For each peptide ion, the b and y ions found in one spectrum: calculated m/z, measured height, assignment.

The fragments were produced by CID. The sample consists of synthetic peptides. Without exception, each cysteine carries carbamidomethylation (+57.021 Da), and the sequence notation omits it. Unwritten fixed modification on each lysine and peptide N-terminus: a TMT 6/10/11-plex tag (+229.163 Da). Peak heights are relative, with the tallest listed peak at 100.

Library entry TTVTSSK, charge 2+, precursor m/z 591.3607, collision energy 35
```
[651.387,100] y4
[851.504,70] y6
[531.334,49] b3
[550.340,41] y3
[750.456,36] y5
[331.218,34] b1
[432.266,33] b2
[376.276,26] y1
[463.308,24] y2
[632.382,22] b4
[719.414,14] b5
[806.446,12] b6
```

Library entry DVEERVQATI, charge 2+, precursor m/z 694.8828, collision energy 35
```
[573.308,100] b3
[816.457,88] y7
[629.335,70] b9(2+)
[578.812,43] b8(2+)
[543.293,40] b7(2+)
[1044.568,40] y9
[345.197,39] b1
[687.415,32] y6
[429.730,26] b5(2+)
[945.500,19] y8
[702.351,18] b4
[444.266,15] b2
[479.264,7] b6(2+)
[858.452,7] b5
[1085.579,5] b7
[957.520,4] b6
[1156.616,4] b8
[233.150,3] y2
[304.187,2] y3
[344.211,1] y6(2+)
[531.314,1] y5
```

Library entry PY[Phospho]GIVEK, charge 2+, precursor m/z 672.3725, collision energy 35
```
[376.276,100] y1
[968.469,98] b6
[839.427,69] b5
[505.318,67] y2
[604.387,62] y3
[740.358,49] b4
[774.492,33] y5
[1017.522,24] y6
[570.253,20] b2
[627.274,13] b3
[717.471,12] y4
[359.239,2] y4(2+)
```

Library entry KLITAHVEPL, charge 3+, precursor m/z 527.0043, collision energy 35
```
[675.929,100] b8(2+)
[229.155,16] y2
[611.408,12] b7(2+)
[561.874,9] b6(2+)
[493.344,1] b5(2+)
```

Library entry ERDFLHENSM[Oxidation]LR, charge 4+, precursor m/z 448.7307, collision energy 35
```
[424.217,100] b8(3+)
[435.238,64] y3
[514.280,59] b6(2+)
[515.314,46] b2
[386.203,26] b7(3+)
[343.189,21] b6(3+)
[522.270,15] y4
[636.313,15] y5
[288.203,10] y2
[315.674,10] b3(2+)
[578.801,10] b7(2+)
[389.208,8] b4(2+)
[175.119,5] y1
[426.536,5] y10(3+)
[502.240,5] b10(3+)
[765.356,5] y6
[383.182,3] y6(2+)
[453.228,3] b9(3+)
[478.570,3] y11(3+)
[539.935,3] b11(3+)
```

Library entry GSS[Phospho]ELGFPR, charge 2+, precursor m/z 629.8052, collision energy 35
```
[589.346,100] y5
[718.388,28] y6
[443.197,26] y7(2+)
[987.439,26] b7
[476.262,23] y4
[272.172,18] y2
[783.349,14] b5
[419.240,11] y3
[840.370,8] b6
[885.387,6] y7
[670.265,5] b4
[541.222,3] b3
[1084.491,3] b8
[374.224,2] b2
[287.192,1] b1
```

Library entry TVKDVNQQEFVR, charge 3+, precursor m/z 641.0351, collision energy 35
```
[451.789,100] b4(2+)
[750.925,69] b9(2+)
[824.459,51] b10(2+)
[501.323,49] b5(2+)
[1019.527,28] y8
[873.993,27] b11(2+)
[686.403,22] b8(2+)
[558.345,18] b6(2+)
[622.374,18] b7(2+)
[920.458,16] y7
[421.256,14] y3
[550.298,8] y4
[746.409,7] y10(2+)
[678.357,5] y5
[394.276,4] b3(2+)
[806.416,4] y6
[430.286,3] b2
[510.267,3] y8(2+)
[787.544,3] b3
[1134.554,3] y9
[567.781,2] y9(2+)
[902.571,2] b4
[1001.640,2] b5
[274.187,1] y2
[1115.682,1] b6
```

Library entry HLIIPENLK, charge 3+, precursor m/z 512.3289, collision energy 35
```
[415.253,100] y5(2+)
[706.481,50] b4
[593.397,13] b3
[376.276,10] y1
[353.744,9] b4(2+)
[829.498,9] y5
[580.355,8] b8(2+)
[471.795,7] y6(2+)
[603.403,7] y3
[466.792,4] b6(2+)
[297.202,3] b3(2+)
[489.360,3] y2
[523.813,3] b7(2+)
[480.313,2] b2
[732.445,2] y4
[402.271,1] b5(2+)
```